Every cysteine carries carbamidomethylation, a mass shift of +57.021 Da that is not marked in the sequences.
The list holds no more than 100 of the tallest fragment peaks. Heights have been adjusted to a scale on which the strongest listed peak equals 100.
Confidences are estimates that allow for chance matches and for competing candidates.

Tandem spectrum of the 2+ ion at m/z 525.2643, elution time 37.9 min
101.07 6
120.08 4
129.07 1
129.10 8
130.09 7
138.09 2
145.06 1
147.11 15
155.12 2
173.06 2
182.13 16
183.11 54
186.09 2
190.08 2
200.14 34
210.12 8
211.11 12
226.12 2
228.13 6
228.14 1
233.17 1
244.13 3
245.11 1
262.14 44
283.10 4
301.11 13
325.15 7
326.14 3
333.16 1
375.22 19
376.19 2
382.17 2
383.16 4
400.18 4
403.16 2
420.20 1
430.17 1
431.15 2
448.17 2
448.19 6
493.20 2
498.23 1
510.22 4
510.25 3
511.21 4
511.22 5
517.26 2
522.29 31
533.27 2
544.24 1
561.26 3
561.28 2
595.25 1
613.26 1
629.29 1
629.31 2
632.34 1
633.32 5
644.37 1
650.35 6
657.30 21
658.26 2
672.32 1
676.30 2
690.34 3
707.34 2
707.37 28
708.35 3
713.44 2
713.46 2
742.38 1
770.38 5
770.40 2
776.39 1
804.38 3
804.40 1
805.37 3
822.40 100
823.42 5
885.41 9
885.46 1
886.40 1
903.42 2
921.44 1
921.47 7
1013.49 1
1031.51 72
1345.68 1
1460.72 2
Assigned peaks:
101.07	a(1)+
120.08	imm F
129.10	y(1)-H2O+
130.09	y(1)-NH3+
145.06	int(N[Deamidated]G-CO)
147.11	y(1)+
173.06	int(N[Deamidated]G)
186.09	int(GQ)
200.14	a(2)+
210.12	b(2)-H2O+
211.11	b(2)-NH3+
228.13	b(2)+
244.13	y(2)-H2O+
245.11	y(2)-NH3+
262.14	y(2)+
301.11	int(N[Deamidated]GQ)
325.15	b(3)-H2O+
326.14	b(3)-NH3+
375.22	y(3)+
376.19	int(FID)
382.17	b(4)-H2O+
383.16	b(4)-NH3+
400.18	b(4)+
510.22	b(5)-H2O+
511.22	b(5)-NH3+
522.29	y(4)+
632.34	y(5)-H2O+
633.32	y(5)-NH3+
650.35	y(5)+
657.30	b(6)-H2O+
690.34	y(6)-NH3+
707.37	y(6)+
770.38	b(7)-H2O+
804.38	y(7)-H2O+
805.37	y(7)-NH3+
822.40	y(7)+
885.41	b(8)-H2O+
886.40	b(8)-NH3+
903.42	b(8)+
921.47	y(8)+
Candidate: QVN[Deamidated]GQFIDK - very high
Calculated mass: 1048.5189 Da
Error: -4.6 ppm
Matched intensity: 66%
Cleavages seen: 8 of 8
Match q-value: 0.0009

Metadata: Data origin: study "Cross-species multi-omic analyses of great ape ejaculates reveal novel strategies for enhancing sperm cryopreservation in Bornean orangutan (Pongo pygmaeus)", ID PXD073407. The study covers Pan troglodytes and Pongo pygmaeus. Conditions of this sample: material: sperm cells. The protease used was trypsin. MS/MS acquired on Orbitrap Fusion.